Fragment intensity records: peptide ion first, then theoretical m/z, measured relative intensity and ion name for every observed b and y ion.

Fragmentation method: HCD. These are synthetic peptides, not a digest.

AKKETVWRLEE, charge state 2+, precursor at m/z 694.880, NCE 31
1189.621(51) [y9]
1061.526(81) [y8]
999.573(3) [b8]
932.484(66) [y7]
843.472(4) [b7]
831.436(20) [y6]
732.367(38) [y5]
659.362(30) [y10++]
657.393(9) [b6]
621.354(31) [b10++]
595.314(100) [y9++]
558.325(5) [b5]
556.832(7) [b9++]
546.288(13) [y4]
500.290(5) [b8++]
457.277(22) [b4]
390.187(2) [y3]
328.234(11) [b3]
277.103(3) [y2]
200.139(33) [b2]
148.060(5) [y1]

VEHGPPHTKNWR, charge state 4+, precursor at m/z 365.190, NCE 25
938.495(5) [y7]
841.443(3) [y6]
704.384(21) [y5]
615.318(2) [y10++]
603.336(12) [y4]
546.789(49) [y9++]
520.251(2) [b5]
518.278(18) [y8++]
492.257(1) [b9++]
475.241(18) [y3]
469.751(36) [y7++]
453.562(32) [y11+++]
423.199(6) [b4]
421.225(19) [y6++]
410.548(100) [y10+++]
377.685(2) [b7++]
366.177(5) [b3]
364.861(14) [y9+++]
361.198(15) [y2]
352.696(16) [y5++]
345.854(4) [y8+++]
313.503(1) [y7+++]
302.172(2) [y4++]
229.118(11) [b2]
212.103(1) [b4++]
183.592(2) [b3++]
175.119(5) [y1]

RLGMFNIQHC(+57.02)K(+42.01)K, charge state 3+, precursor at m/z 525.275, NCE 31
960.508(16) [b8]
855.451(10) [y6]
832.450(21) [b7]
742.366(23) [y5]
719.366(100) [b6]
714.355(9) [b11++]
709.358(3) [y11++]
629.303(13) [b10++]
614.308(64) [y4]
605.323(36) [b5]
549.287(3) [b9++]
485.250(3) [y7++]
477.249(35) [y3]
458.254(44) [b4]
428.229(8) [y6++]
416.729(2) [b7++]
371.687(3) [y5++]
327.214(10) [b3]
317.218(15) [y2]
307.658(16) [y4++]
159.113(16) [y2++]
147.113(20) [y1]

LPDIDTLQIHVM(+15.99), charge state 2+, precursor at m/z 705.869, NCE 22
1200.593(13) [y10]
972.482(27) [y8]
857.455(13) [y7]
756.407(7) [y6]
649.326(100) [y11++]
643.323(13) [y5]
623.346(20) [b11++]
573.811(13) [b10++]
554.282(13) [b5]
515.265(7) [y4]
439.255(20) [b4]
402.181(13) [y3]
326.171(20) [b3]
265.122(7) [y2]
211.144(7) [b2]

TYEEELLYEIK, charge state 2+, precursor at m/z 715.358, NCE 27
1328.662(3) [y10]
1165.599(99) [y9]
1041.478(1) [b8]
1036.556(46) [y8]
907.513(28) [y7]
878.414(4) [b7]
778.471(27) [y6]
765.330(6) [b6]
665.387(33) [y5]
664.835(4) [y10++]
652.246(6) [b5]
552.303(48) [y4]
523.203(9) [b4]
394.161(25) [b3]
389.239(20) [y3]
265.118(100) [b2]
260.197(23) [y2]
147.113(15) [y1]

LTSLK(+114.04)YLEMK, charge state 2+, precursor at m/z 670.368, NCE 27
1226.645(18) [y9]
1193.623(9) [b9]
1125.597(100) [y8]
1062.583(12) [b8]
1038.565(27) [y7]
933.540(11) [b7]
925.481(49) [y6]
820.456(9) [b6]
683.343(49) [y5]
657.393(13) [b5]
613.826(47) [y9++]
563.302(58) [y8++]
520.280(19) [y4]
519.786(13) [y7++]
463.244(8) [y6++]
415.255(3) [b4]
407.196(20) [y3]
302.171(6) [b3]
278.153(37) [y2]
215.139(37) [b2]
147.113(19) [y1]

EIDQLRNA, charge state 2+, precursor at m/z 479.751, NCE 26
869.448(2) [b7]
829.453(3) [y7]
755.405(4) [b6]
716.369(100) [y6]
601.342(25) [y5]
486.219(2) [b4]
473.283(44) [y4]
415.230(2) [y7++]
360.199(37) [y3]
358.688(6) [y6++]
301.174(3) [y5++]
243.134(11) [b2]
204.098(7) [y2]

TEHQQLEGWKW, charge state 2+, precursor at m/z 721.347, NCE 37
1109.501(11) [b9]
1074.537(15) [y8]
923.422(35) [b8]
866.400(27) [b7]
737.358(49) [b6]
624.274(100) [b5]
606.301(9) [y9++]
576.293(8) [y4]
519.271(10) [y3]
496.215(82) [b4]
368.156(92) [b3]
333.192(86) [y2]
231.098(10) [b2]
205.097(30) [y1]

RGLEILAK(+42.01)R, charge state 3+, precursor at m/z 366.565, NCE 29
682.425(3) [b6]
642.430(7) [y5]
569.341(40) [b5]
529.346(54) [y4]
456.257(100) [b4]
416.262(89) [y3]
345.224(17) [y2]
327.214(17) [b3]
265.176(5) [y4++]
214.130(3) [b2]
208.634(2) [y3++]
175.119(18) [y1]

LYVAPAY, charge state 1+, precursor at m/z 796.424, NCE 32
544.313(3) [b5]
447.260(6) [b4]
421.208(22) [y4]
376.223(37) [b3]
350.171(100) [y3]
277.155(78) [b2]
253.118(14) [y2]
182.081(5) [y1]

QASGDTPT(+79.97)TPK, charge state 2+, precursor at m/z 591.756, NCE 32
983.408(27) [y9]
896.376(12) [y8]
724.328(15) [y6]
623.280(13) [y5]
345.213(25) [y3]
287.135(9) [b3]
244.166(100) [y2]
200.103(34) [b2]
147.113(17) [y1]

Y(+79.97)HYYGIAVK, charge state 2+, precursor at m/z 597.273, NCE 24
1047.434(69) [b8]
948.365(100) [b7]
877.328(41) [b6]
813.451(70) [y7]
764.244(11) [b5]
707.223(13) [b4]
650.387(30) [y6]
544.159(32) [b3]
524.220(4) [b8++]
487.324(18) [y5]
475.758(30) [y8++]
474.686(18) [b7++]
381.096(77) [b2]
317.218(28) [y3]
246.181(29) [y2]
147.113(61) [y1]